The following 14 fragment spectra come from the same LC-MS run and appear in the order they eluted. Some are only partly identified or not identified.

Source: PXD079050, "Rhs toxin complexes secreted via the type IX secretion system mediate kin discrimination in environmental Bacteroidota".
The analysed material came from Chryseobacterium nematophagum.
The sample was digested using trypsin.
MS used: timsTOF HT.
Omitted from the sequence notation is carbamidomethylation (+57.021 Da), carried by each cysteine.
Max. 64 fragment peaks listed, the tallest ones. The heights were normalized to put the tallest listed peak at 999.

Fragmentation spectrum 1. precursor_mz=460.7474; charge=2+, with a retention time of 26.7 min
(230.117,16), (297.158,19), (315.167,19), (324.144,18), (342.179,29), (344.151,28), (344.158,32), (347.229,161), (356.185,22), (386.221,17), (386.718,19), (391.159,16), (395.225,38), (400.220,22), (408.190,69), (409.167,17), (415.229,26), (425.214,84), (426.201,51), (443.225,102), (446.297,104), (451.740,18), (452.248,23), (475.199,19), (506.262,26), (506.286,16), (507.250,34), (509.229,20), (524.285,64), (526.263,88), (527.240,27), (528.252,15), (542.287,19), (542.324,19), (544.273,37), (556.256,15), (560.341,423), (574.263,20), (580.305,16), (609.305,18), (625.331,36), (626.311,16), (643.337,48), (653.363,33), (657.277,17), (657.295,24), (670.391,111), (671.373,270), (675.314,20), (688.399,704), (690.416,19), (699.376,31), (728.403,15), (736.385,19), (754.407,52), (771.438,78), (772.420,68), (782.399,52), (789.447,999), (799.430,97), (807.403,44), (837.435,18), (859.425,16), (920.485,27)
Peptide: MTQNVTVK
Est. probability: 99%
Modifications: none | Matched intensity: 71% | Termini: one end was not made by the enzyme
Fragment assignments: y7 at 789.447, y6 at 688.399, y5 at 560.341, y6-NH3 at 671.373, y3 at 347.229, y6-H2O at 670.391, y4 at 446.297, TQNV internal at 443.225, y7-H2O at 771.438, y7-NH3 at 772.420, y7++ at 395.225, TQN internal at 344.158, QNV internal at 342.179, p at 920.485, b5 at 574.263, b6 at 675.314, b4 at 475.199, NVT-H2O internal at 297.158, NVT internal at 315.167, p-H2O++ at 451.740, y7-H2O++ at 386.221, b5-H2O at 556.256

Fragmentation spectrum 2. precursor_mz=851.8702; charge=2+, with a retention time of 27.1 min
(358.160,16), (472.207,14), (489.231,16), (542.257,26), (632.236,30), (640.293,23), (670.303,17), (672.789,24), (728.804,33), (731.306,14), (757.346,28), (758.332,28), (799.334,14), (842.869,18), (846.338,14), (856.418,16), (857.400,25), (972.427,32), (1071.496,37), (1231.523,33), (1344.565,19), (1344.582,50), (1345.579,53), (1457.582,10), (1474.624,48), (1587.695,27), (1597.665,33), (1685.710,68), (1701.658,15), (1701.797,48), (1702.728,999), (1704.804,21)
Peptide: DLENCVDVSEHQ[+0.9840]EK
Est. probability: 95%
Modifications: deamidation on Q12 | Matched intensity: 79%
Fragment assignments: p at 1702.728, y11 at 1345.579, y12 at 1474.624, y9 at 1071.496, y10 at 1231.523, y12-H2O++ at 728.804, y8 at 972.427, b5 at 632.236, y6 at 758.332, y13 at 1587.695, y4 at 542.257, y7 at 857.400, p-H2O++ at 842.869, b3 at 358.160, b6 at 731.306, b7 at 846.338, b4 at 472.207, y12-NH3 at 1457.582

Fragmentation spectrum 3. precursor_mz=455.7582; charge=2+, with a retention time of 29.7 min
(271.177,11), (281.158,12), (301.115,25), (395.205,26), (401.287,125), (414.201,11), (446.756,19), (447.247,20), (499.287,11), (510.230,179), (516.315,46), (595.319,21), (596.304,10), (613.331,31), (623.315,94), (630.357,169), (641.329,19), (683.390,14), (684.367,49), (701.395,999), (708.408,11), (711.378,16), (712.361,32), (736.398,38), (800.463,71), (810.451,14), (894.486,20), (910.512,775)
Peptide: unassigned

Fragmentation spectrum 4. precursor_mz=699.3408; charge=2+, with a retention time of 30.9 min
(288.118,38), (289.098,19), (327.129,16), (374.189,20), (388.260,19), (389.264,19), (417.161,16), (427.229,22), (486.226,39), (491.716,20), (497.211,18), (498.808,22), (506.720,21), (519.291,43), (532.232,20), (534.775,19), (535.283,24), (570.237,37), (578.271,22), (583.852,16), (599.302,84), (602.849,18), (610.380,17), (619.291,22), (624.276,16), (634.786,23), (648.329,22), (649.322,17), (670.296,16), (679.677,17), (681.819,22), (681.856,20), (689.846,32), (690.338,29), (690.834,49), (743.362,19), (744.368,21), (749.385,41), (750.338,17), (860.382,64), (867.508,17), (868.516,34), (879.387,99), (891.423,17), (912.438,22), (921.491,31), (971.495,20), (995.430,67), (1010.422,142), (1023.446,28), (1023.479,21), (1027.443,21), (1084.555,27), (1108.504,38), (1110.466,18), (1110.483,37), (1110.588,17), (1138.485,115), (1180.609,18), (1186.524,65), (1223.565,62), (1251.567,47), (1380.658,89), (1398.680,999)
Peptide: AEERYTEMQLK
Est. probability: 99%
Modifications: none | Matched intensity: 29% | Termini: one end was not made by the enzyme
Fragment assignments: b8 at 1010.422, b9 at 1138.485, b7 at 879.387, y9++ at 599.302, a10 at 1223.565, p-NH3++ at 690.834, b10 at 1251.567, y4 at 519.291, y6 at 749.385, b4 at 486.226, a9 at 1110.483, p-H2O++ at 690.338, y7 at 912.438, y5 at 648.329, y8++ at 534.775, y3 at 388.260, b8-NH3++ at 497.211, b6 at 750.338

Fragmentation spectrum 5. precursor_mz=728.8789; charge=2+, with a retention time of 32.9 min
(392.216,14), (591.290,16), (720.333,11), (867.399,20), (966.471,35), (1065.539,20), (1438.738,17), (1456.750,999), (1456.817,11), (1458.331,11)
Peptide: YRVGDEFVVSSAK
Est. probability: 90%
Modifications: none | Matched intensity: 97% | Termini: one end was not made by the enzyme
Fragment assignments: p at 1456.750, b8 at 966.471, b7 at 867.399, b9 at 1065.539, b5 at 591.290, y4 at 392.216, b6 at 720.333

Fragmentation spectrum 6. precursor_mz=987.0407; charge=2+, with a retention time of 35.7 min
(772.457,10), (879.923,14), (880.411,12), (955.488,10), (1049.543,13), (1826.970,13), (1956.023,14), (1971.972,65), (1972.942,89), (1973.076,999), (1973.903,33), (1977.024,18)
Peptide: NKIENPKVYN[+0.9840]LDINGLK
Est. probability: 25%
Lower-ranked matches: N[+0.9840]KIENPKVYNLDINGLK (15%); NKIEN[+0.9840]PKVYNLDINGLK (10%); NKIENPKVYNLDIN[+0.9840]GLK (5%)
Too few site-determining ions to place the modification firmly.
Fragment assignments (best match): p at 1973.076, b16 at 1826.970, y7 at 772.457

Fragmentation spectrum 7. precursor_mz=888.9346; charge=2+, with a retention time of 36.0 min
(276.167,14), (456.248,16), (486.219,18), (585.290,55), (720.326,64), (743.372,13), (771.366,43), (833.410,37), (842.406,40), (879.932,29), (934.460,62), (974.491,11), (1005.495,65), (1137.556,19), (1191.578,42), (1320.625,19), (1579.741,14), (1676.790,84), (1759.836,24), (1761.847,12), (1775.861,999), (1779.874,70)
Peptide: VPTSAEWATLNTNN[+0.9840]TR with an M+1 precursor
Est. probability: 50%
Lower-ranked matches: VPTSAEWATLN[+0.9840]TNNTR with an M+1 precursor (25%)
Fragment assignments (best match): p at 1775.861, y15 at 1676.790, y9 at 1005.495, y6 at 720.326, y8 at 934.460, b6 at 585.290, b7 at 771.366, y10 at 1191.578, b8 at 842.406, y7 at 833.410, p-NH3++ at 879.932, y11 at 1320.625, PTSAE internal at 486.219, b5 at 456.248, y2 at 276.167, y14 at 1579.741, a7 at 743.372

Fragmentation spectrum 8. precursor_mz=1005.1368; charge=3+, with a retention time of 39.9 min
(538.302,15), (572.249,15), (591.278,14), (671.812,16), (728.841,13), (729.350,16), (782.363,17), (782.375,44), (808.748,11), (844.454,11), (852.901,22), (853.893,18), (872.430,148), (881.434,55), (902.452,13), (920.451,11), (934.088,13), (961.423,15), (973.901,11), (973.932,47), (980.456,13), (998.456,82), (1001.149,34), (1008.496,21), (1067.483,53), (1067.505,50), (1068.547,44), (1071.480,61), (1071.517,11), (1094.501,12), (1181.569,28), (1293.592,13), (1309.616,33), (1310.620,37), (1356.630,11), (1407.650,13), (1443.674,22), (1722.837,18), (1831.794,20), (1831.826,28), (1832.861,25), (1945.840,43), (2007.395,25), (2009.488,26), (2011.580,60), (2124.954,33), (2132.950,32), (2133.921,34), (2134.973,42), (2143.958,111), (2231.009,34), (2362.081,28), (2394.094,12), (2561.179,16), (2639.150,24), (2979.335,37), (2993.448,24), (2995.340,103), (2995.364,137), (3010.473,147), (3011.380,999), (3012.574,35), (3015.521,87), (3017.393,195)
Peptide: VAMQ[+0.9840]RDGIPVNCTNFQNGEVEDYTVR
Est. probability: 90%
Modifications: deamidation on Q4 | Matched intensity: 24%
Fragment assignments: b8 at 872.430, y18++ at 1071.480, y7 at 881.434, y9 at 1067.505, b17++ at 973.932, b10 at 1068.547, y16 at 1945.840, y11 iso1 at 1310.620, y18-NH3 at 2124.954, y11 at 1309.616, b19 at 2132.950, b16 at 1832.861, b23 at 2639.150, b13 at 1443.674, b15++ at 852.901, y15 at 1831.794, y6 at 782.363, b12++ at 671.812, y12++ iso1 at 729.350, y4 at 538.302, PVNCT internal at 572.249, y10++ at 591.278, y12++ at 728.841, y23++ at 1356.630

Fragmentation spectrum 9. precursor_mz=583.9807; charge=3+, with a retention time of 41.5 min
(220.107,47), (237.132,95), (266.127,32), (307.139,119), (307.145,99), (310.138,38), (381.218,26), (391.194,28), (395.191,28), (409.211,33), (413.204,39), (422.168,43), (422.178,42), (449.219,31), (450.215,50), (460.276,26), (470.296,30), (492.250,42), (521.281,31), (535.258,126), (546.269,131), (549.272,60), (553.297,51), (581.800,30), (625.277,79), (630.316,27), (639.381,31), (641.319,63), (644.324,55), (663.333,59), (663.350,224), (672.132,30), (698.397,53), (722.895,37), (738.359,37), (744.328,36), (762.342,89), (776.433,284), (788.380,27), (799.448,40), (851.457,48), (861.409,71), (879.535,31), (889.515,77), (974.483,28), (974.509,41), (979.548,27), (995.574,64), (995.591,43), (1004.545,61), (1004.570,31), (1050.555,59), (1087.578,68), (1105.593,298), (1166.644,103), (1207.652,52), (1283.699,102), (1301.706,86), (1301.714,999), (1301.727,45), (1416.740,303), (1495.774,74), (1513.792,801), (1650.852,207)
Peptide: VHPN[+0.9840]PVTDILKIDCK
Est. probability: 99%
Modifications: deamidation on N4 | Matched intensity: 70%
Fragment assignments: y11 at 1301.714, y13 at 1513.792, y12 at 1416.740, y9 at 1105.593, y6 at 776.433, y5 at 663.350, y14 at 1650.852, b5 at 546.269, y4 at 535.258, y11-H2O at 1283.699, y2 at 307.145, b2 at 237.132, y7 at 889.515, y13-H2O at 1495.774, b8 at 861.409, b10 at 1087.578, y8 at 1004.545, y9++ at 553.297, y3 at 422.168, N[+0.9840]PVT internal at 413.204, PN[+0.9840]P internal at 310.138, PN[+0.9840]PV internal at 409.211, b4 at 449.219, DILK internal at 470.296, b9 at 974.483

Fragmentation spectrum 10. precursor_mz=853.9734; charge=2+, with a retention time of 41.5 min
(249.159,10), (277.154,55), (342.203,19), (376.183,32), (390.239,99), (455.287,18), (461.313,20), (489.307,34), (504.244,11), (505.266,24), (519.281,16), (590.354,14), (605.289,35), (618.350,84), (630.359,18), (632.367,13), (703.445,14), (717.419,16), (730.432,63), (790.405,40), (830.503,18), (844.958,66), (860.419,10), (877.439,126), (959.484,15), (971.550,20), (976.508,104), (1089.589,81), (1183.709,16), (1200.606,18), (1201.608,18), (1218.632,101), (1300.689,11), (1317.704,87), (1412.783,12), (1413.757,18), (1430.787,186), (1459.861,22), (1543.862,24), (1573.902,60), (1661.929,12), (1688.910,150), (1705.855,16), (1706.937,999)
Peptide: INIRVYACVIKDN[+0.9840]K
Est. probability: 30%
Lower-ranked matches: INIRVYACVIDKN[+0.9840]K (15%)
The peaks leave doubt about the order of one residue pair.
Fragment assignments (best match): p at 1706.937, y7 at 877.439, y5 at 618.350, b9 at 1089.589, p-H2O++ at 844.958, y4 at 505.266, b7 at 830.503, y6 at 717.419, y7-NH3 at 860.419

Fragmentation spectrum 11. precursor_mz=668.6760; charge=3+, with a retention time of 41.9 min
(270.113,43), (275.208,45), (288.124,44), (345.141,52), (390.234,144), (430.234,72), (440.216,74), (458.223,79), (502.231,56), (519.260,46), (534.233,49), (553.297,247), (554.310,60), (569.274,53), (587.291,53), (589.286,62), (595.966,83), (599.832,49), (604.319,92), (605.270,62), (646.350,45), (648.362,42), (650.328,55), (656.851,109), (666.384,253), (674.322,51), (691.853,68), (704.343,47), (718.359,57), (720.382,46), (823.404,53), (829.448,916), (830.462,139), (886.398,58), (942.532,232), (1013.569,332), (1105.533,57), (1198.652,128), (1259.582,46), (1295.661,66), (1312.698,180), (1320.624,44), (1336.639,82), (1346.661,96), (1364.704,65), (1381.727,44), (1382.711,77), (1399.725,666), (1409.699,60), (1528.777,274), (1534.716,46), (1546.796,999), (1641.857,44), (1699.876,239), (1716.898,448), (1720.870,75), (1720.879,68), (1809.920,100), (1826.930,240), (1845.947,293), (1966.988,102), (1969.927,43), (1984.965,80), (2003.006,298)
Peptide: GTEGLFSNGQAIYLYDKK
Est. probability: 99%
Modifications: none | Matched intensity: 70% | Termini: one end was not made by the enzyme
Fragment assignments: y13 at 1546.796, y6 at 829.448, y12 at 1399.725, y15 at 1716.898, y8 at 1013.569, y16 at 1845.947, y13-H2O at 1528.777, y5 at 666.384, y4 at 553.297, y15-NH3 at 1699.876, y7 at 942.532, y11 at 1312.698, y3 at 390.234, y10 at 1198.652, y11++ at 656.851, b5 at 458.223, y12-NH3 at 1382.711, b5-H2O at 440.216, a5 at 430.234, y12-NH3++ at 691.853, y11-NH3 at 1295.661, b4 at 345.141, b7-H2O at 674.322, y10++ at 599.832, y2 at 275.208, b13-H2O at 1320.624, y12-H2O at 1381.727, y14-H2O at 1641.857, b3-H2O at 270.113

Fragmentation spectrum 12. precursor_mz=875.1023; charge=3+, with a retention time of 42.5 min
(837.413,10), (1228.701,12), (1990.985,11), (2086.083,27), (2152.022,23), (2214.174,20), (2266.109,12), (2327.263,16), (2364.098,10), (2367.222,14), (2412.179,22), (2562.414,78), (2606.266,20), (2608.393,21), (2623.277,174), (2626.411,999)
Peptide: not identified

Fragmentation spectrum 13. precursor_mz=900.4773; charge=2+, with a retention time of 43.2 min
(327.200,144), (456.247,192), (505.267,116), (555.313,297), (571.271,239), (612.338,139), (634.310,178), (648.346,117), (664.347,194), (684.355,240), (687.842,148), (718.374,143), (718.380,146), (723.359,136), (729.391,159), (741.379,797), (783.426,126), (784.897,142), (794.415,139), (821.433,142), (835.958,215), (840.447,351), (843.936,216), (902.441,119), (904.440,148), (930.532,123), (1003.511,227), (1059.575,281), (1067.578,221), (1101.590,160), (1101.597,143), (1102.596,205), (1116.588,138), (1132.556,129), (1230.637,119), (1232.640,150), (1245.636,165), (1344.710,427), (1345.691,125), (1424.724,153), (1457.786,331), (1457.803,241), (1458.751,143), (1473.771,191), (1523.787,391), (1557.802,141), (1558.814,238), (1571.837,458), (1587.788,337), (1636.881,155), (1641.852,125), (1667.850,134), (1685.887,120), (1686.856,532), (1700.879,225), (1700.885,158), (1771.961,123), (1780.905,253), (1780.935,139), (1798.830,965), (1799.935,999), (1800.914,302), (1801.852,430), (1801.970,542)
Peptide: LVELN[+0.9840]VQEQCINVIK
Est. probability: 15%
Lower-ranked matches: LVELNVQ[+0.9840]EQCINVIK (15%)
Too few site-determining ions to place the modification firmly.
Fragment assignments (best match): p at 1799.935, y14 at 1686.856, y13 at 1587.788, y8 at 1003.511, y14++ at 843.936, y6-NH3 at 729.391, y12 at 1458.751, y13++ at 794.415, y11 at 1345.691, y10 at 1230.637

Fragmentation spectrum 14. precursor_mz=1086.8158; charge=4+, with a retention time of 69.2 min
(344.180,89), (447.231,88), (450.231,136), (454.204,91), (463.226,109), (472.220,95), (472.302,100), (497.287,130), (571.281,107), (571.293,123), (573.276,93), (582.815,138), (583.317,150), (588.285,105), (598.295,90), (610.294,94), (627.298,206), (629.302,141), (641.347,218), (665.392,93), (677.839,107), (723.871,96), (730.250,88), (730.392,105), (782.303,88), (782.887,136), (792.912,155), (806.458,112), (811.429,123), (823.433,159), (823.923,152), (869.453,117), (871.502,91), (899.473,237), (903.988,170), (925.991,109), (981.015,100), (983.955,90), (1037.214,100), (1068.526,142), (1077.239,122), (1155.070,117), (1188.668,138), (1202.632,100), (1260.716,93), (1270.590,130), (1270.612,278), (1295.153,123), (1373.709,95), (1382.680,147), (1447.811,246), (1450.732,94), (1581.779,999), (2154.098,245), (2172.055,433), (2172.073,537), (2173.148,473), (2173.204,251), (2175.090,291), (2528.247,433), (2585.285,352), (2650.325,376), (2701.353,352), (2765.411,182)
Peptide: EVWGVGTAVVTTVFQALGYNGEKLELPTISDQESYAVMLK with an M+1 precursor
Est. probability: 50%
Lower-ranked matches: EVWGVGTAVVTTVFQALGYN[+0.9840]GEKLELPTISDQESYAVMLK (5%)
The extra dalton could be deamidation or an isotope peak.
Fragment assignments (best match): y14 at 1581.779, y22 at 2528.247, y23 at 2585.285, b9 at 899.473, y11-NH3++ at 627.298, y9 at 1068.526, y14-NH3++ at 782.887, y11 at 1270.590, b5 at 571.293, y7 at 811.429, b4 at 472.220, b6-H2O at 610.294, b4-H2O at 454.204